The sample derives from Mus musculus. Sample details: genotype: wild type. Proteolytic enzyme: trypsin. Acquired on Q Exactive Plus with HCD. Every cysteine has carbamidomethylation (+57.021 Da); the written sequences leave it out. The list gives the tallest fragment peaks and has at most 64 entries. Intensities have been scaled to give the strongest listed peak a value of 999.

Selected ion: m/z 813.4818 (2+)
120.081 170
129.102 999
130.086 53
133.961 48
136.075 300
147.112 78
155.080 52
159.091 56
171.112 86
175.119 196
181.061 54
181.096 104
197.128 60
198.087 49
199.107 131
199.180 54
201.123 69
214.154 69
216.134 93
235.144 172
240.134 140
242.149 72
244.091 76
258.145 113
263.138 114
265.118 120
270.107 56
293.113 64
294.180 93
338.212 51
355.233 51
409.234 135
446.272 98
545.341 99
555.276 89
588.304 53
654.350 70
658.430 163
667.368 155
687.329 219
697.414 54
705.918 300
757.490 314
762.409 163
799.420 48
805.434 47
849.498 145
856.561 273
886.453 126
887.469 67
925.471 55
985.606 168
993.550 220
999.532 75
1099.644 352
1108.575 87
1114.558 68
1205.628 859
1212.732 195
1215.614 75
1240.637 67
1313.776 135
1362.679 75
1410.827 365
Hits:
* SKPTLNEVVIVSAIR (very strong, 99%)
Chemical formula: C72H128N20O22; Calculated monoisotopic mass: 1624.9512 Da; Error: -1.3 ppm; Intensity explained: 36%; Cleavages seen: 11 of 14; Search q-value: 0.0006; Neutral mass: 1624.949 Da
Marked peaks:
y1: 175.119
b2-NH3: 199.107
b2: 216.134
VSA-H2O internal: 240.134
VSA internal: 258.145
y4: 446.272
y5: 545.341
PTLNE internal: 555.276
PTLNEV internal: 654.350
y6: 658.430
y13++: 705.918
y7: 757.490
y8: 856.561
y9: 985.606
y10: 1099.644
y11: 1212.732
y12: 1313.776
y13: 1410.827